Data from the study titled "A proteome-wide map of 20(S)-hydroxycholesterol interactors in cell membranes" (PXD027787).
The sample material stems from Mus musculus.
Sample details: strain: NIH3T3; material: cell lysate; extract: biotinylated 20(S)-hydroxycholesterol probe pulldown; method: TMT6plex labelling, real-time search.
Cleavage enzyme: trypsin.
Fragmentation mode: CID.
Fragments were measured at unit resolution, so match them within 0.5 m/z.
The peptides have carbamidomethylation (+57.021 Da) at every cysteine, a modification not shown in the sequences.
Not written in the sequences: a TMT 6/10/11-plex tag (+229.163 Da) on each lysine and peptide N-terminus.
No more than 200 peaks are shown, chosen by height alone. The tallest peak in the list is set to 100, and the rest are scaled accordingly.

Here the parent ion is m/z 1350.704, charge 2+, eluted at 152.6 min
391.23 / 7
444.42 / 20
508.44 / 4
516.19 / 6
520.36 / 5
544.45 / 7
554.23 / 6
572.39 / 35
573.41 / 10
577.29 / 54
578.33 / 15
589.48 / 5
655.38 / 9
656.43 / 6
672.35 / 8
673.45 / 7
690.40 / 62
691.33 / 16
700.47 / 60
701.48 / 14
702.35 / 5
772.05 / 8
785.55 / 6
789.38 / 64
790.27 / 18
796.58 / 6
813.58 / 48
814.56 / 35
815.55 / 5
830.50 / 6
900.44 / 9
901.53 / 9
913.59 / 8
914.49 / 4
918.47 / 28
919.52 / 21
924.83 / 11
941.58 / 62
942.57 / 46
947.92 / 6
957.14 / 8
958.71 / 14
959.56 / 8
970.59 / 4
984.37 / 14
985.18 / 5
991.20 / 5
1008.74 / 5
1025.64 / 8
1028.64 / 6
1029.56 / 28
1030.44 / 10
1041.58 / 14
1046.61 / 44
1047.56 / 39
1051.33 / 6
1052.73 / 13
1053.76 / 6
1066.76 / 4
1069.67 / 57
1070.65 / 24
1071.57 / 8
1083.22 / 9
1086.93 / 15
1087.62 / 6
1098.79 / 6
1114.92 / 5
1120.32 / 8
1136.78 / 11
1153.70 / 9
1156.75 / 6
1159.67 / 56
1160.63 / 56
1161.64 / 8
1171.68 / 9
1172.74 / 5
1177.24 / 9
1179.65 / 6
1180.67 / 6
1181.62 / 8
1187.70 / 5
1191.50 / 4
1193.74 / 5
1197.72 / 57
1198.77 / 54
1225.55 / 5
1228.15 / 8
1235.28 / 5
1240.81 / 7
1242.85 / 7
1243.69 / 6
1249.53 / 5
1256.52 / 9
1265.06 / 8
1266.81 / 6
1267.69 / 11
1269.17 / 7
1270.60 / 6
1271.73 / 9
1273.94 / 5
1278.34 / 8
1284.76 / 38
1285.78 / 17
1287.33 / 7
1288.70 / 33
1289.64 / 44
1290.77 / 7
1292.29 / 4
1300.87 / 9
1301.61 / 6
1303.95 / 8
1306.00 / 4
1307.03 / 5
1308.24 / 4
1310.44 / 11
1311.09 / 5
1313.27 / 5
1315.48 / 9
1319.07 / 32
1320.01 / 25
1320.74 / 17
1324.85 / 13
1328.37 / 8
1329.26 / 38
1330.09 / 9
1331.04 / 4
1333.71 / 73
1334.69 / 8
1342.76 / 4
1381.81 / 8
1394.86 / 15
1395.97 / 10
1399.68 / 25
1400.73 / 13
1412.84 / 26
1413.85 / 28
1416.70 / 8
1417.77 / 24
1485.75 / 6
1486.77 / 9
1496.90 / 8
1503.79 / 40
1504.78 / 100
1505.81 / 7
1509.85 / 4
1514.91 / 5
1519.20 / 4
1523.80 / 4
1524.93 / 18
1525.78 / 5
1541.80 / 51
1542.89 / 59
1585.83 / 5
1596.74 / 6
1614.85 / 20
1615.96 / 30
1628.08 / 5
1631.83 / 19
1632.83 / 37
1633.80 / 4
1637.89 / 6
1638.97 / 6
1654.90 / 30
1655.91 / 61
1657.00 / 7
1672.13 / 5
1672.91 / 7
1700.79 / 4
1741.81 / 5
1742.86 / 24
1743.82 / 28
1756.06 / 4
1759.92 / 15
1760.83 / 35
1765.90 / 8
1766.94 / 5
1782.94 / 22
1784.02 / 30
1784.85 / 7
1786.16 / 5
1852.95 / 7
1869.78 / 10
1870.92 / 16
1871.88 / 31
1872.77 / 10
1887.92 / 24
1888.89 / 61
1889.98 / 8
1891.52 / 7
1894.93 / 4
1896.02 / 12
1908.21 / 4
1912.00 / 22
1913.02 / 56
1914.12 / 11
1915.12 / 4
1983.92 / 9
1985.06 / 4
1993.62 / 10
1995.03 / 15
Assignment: TLQQLQQQSQELQEVLGETDR
Confidence in the match: firm
Runners-up: n/a
Chemical formula: C110[13C]4H191N32[15N]O42 | Intensity explained: 50% | Bonds covered: 17 of 20 | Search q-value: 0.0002 | Protein: V-type proton ATPase subunit a (Tcirg1, Q91W06) | Organism: Mus musculus | Order not shown by the fragments: T1-L2, T19-R21
Interpreted peaks:
391.23: y(3)
444.42: b(2)
520.36: y(4)
544.45: a(3)
572.39: b(3)
573.41: b(3) M+1
577.29: y(5)
578.33: y(5) M+1
672.35: y(6)-18
690.40: y(6)
691.33: y(6) M+1
700.47: b(4)
701.48: b(4) M+1
785.55: a(5)
789.38: y(7)
790.27: y(7) M+1
796.58: b(5)-17
813.58: b(5)
900.44: y(8)-18
913.59: a(6)
918.47: y(8)
919.52: y(8) M+1
941.58: b(6)
942.57: b(6) M+1
1028.64: y(9)-18
1029.56: y(9)-17
1030.44: y(9)-17 M+1
1041.58: a(7)
1046.61: y(9)
1052.73: b(7)-17
1053.76: b(7)-17 M+1
1069.67: b(7)
1070.65: b(7) M+1
1159.67: y(10)
1179.65: b(8)-18
1197.72: b(8)
1266.81: b(9)-18
1267.69: b(9)-17
1270.60: y(11)-18
1284.76: b(9)
1285.78: b(9) M+1
1288.70: y(11)
1394.86: b(10)-18
1395.97: b(10)-18 M+1
1399.68: y(12)-17
1400.73: y(12)-17 M+1
1412.84: b(10)
1413.85: b(10) M+1
1416.70: y(12)
1485.75: y(13)-18
1486.77: y(13)-17
1503.79: y(13)
1523.80: b(11)-18
1541.80: b(11)
1542.89: b(11) M+1
1614.85: y(14)-17
1631.83: y(14)
1637.89: b(12)-17
1638.97: b(12)-17 M+1
1654.90: b(12)
1741.81: y(15)-18
1742.86: y(15)-17
1743.82: y(15)-17 M+1
1759.92: y(15)
1765.90: b(13)-17
1766.94: b(13)-17 M+1
1782.94: b(13)
1784.02: b(13) M+1
1870.92: y(16)-17
1887.92: y(16)
1894.93: b(14)-17
1912.00: b(14)